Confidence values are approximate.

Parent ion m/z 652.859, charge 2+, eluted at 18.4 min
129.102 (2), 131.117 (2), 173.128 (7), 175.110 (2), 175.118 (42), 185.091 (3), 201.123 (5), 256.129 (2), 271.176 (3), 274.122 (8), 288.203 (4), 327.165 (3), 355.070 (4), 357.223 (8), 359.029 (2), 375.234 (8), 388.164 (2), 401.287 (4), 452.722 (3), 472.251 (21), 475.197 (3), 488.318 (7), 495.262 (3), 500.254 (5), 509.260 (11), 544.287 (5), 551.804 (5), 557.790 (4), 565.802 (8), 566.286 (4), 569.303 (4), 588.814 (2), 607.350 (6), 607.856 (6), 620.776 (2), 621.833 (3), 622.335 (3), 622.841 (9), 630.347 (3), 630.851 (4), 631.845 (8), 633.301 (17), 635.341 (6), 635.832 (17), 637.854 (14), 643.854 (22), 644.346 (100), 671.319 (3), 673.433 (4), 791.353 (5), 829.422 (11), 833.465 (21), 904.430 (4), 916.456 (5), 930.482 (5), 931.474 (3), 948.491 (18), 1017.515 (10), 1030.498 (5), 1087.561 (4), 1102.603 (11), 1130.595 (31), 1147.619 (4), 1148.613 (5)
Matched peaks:
173.128: a2
175.118: y1
201.123: b2
271.176: y2-NH3
288.203: y2
357.223: b3
401.287: y3
452.722: b7^2
472.251: b4
488.318: y4
500.254: b8-H2O^2
509.260: b8^2
544.287: y8-NH3^2
565.802: b9^2
643.854: precursor-H2O^2
644.346: precursor-NH3^2
673.433: y5
833.465: y6
904.430: b7
930.482: y7-H2O
948.491: y7
1017.515: b8
1087.561: y8-NH3
1102.603: a9
1130.595: b9
Proposed peptides:
- SLRDC(+57.02)K(+57.02)SLIR - 90%
Modifications: carbamidomethylation on C5 and carbamidomethylation on K6; Calculated mass: 1303.7031 Da; Explained intensity: 64%; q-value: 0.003; Neutral mass: 1303.703 Da; Stretches of unproven order: S1-L2

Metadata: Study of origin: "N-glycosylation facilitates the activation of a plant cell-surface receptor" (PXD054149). Sample from Arabidopsis thaliana. Experimental condition: material: seedlings, MIK2-HA gel band; genotype: 35S::MIK2-HA overexpression; time: 2 weeks; medium: 1/2 MS plates; extract: anti-HA immunoprecipitation, in-gel trypsin digest. Digestion of the proteins employed trypsin. How were the spectra acquired? On Orbitrap Fusion Lumos, using HCD.